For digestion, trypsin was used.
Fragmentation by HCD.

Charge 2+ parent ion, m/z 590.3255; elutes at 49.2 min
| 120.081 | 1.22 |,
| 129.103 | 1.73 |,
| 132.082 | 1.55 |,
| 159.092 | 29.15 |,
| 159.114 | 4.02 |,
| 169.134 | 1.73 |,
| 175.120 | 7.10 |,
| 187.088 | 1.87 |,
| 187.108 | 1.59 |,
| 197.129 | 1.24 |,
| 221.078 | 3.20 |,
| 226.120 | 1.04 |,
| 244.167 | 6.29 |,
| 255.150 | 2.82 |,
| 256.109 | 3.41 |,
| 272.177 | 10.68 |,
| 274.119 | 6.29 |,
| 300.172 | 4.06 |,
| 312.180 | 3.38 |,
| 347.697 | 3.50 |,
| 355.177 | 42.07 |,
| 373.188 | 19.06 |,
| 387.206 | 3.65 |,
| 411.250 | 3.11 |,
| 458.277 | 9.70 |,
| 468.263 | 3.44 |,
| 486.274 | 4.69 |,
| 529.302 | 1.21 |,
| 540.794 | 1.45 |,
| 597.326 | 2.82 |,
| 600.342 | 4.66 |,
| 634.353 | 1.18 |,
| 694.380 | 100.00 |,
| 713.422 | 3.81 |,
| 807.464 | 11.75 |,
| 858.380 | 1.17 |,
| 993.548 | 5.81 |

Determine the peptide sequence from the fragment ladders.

The precursor ion (m/z 590.3255, charge 2+) has a neutral mass of 1178.636 Da.

y series from the C-terminal end, starting value H2O + H+ (19.018):
y1 175.120: +156.102 = R
y2 312.180: +137.060 = H
y3 411.250: +99.070 = V
y4 597.326: +186.076 = W
y5 694.380: +97.054 = P
y6 807.464: +113.084 = L/I
y7 993.548: +186.084 = W
What is left from the last y ion to MH+: 186.10 = a gap, perhaps W, or S + V

b ions, from the N-terminus, starting at a proton (1.007):
b2 187.108: +186.101 = a gap, perhaps S + V
b3 373.188: +186.080 = W
b4 486.274: +113.086 = L/I

That gives {186.101}WLPWVHR; these steps do not settle the rest. L = Leu or Ile.

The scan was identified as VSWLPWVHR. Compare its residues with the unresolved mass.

186.101 Da is VS, whose residues add up to 186.100.
The whole peptide comes to 1178.635 Da, against 1178.636 measured.

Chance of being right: 99%
Peak annotations:
- imm W, 159.092
- a2, 159.114
- y1, 175.120
- b2, 187.108
- internal-SW-18, 256.109
- internal-WL-28, 272.177
- internal-SW, 274.119
- internal-WL, 300.172
- y2, 312.180
- y5^2+, 347.697
- b3-18, 355.177
- b3, 373.188
- internal-SWL, 387.206
- y3, 411.250
- a4, 458.277
- b4-18, 468.263
- b4, 486.274
- y8^2+, 540.794
- y4, 597.326
- y5, 694.380
- y6, 807.464
- y7, 993.548